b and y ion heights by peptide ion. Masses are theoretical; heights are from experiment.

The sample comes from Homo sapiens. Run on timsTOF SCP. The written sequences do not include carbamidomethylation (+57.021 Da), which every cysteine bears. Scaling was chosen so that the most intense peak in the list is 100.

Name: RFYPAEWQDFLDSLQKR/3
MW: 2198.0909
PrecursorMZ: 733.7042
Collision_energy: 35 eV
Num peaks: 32
303.214 46 y2
304.177 64 b2
316.198 57 y5^2+
373.711 55 y6^2+
382.690 85 b6^2+
430.253 44 y7^2+
431.272 35 y3
467.240 82 b3
475.730 66 b7^2+
503.788 59 y8^2+
539.759 44 b8^2+
544.357 38 y4
597.272 68 b9^2+
625.330 48 y10^2+
631.389 99 y5
635.330 33 b5
670.807 38 b10^2+
718.370 69 y11^2+
746.416 61 y6
764.373 100 b6
782.891 49 y12^2+
828.378 35 b13^2+
859.500 23 y7
866.936 63 y14^2+
950.452 37 b7
1006.568 44 y8
1022.002 43 y16^2+
1078.510 46 b8
1121.595 51 y9
1193.537 30 b9
1249.654 24 y10
1340.606 33 b10

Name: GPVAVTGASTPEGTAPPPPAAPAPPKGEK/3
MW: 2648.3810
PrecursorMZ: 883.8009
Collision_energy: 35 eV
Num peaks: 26
254.150 51 b3
325.187 73 b4
412.237 63 y8^2+
424.255 41 b5
525.303 93 b6
582.325 43 b7
628.854 44 y13^2+
653.362 49 b8
655.377 49 y6
677.380 26 y14^2+
740.394 33 b9
823.467 55 y8
841.441 47 b10
904.981 100 y19^2+
999.021 67 y21^2+
1034.539 43 y22^2+
1062.594 30 y11
1063.050 93 y23^2+
1113.574 94 y24^2+
1124.558 27 b13
1159.647 27 y12
1163.108 48 y25^2+
1248.161 41 y27^2+
1256.700 91 y13
1296.643 15 b15
1296.687 30 y28^2+

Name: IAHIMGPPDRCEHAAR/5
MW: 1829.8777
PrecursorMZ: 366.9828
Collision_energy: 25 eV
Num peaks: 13
246.156 5 y2
317.193 39 y3
322.187 46 b3
372.166 48 y6^2+
435.271 29 b4
450.217 52 y7^2+
454.252 23 y4
507.730 59 y8^2+
556.257 100 y9^2+
583.295 30 y5
604.783 44 y10^2+
633.294 64 y11^2+
698.814 61 y12^2+

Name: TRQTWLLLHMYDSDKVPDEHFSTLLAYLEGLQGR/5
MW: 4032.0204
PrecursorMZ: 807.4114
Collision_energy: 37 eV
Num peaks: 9
232.140 100 y2
360.199 36 y3
530.305 69 y5
659.347 16 y6
772.431 65 y7
779.895 57 b12^2+
935.495 44 y8
994.507 58 b16^2+
1006.532 38 y9

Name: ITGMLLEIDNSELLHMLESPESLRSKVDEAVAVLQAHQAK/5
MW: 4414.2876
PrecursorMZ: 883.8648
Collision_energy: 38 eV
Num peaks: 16
272.160 76 b3
346.208 100 y3
398.227 90 y7^2+
403.201 58 b4
447.761 66 y8^2+
483.267 78 y4
516.285 82 b5
554.305 55 y5
629.369 98 b6
682.363 55 y6
758.412 45 b7
795.447 40 y7
871.496 95 b8
894.516 78 y8
965.553 92 y9
1070.537 64 b19^2+

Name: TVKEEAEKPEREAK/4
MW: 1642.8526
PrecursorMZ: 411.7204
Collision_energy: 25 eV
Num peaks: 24
218.150 22 y2
252.150 25 y4^2+
316.672 24 y5^2+
329.218 6 b3
365.198 100 y6^2+
429.246 30 y7^2+
458.243 29 b8^2+
458.261 41 b4
493.767 18 y8^2+
503.294 32 y4
529.285 18 y9^2+
587.304 14 b5
593.807 49 y10^2+
632.336 52 y5
649.341 17 b11^2+
658.328 59 y11^2+
658.341 30 b6
713.862 18 b12^2+
722.376 34 y12^2+
729.389 84 y6
787.383 14 b7
857.484 33 y7
986.527 14 y8
1057.564 4 y9

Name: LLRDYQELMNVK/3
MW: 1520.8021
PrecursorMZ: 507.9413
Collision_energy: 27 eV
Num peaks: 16
360.224 41 y3
383.277 59 b3
395.216 81 b6^2+
459.738 50 b7^2+
491.265 100 y4
498.303 85 b4
570.274 46 y9^2+
604.349 84 y5
648.324 55 y10^2+
661.367 76 b5
688.356 57 b11^2+
704.866 81 y11^2+
733.391 41 y6
789.425 64 b6
861.450 16 y7
918.468 24 b7

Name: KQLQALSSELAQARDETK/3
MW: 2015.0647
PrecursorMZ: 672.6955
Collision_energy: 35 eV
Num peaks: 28
370.245 43 b3
424.217 79 y7^2+
459.736 62 y8^2+
492.230 59 y4
493.269 66 b9^2+
498.303 29 b4
516.278 82 y9^2+
569.341 47 b5
585.330 61 b11^2+
624.315 31 y11^2+
648.331 43 y5
667.831 67 y12^2+
682.425 31 b6
719.368 32 y6
724.373 58 y13^2+
759.892 60 y14^2+
769.457 52 b7
823.921 43 y15^2+
847.427 81 y7
856.489 43 b8
880.463 62 y16^2+
918.464 35 y8
935.487 54 b17^2+
944.492 100 y17^2+
985.531 29 b9
1031.548 31 y9
1247.623 42 y11
1334.655 31 y12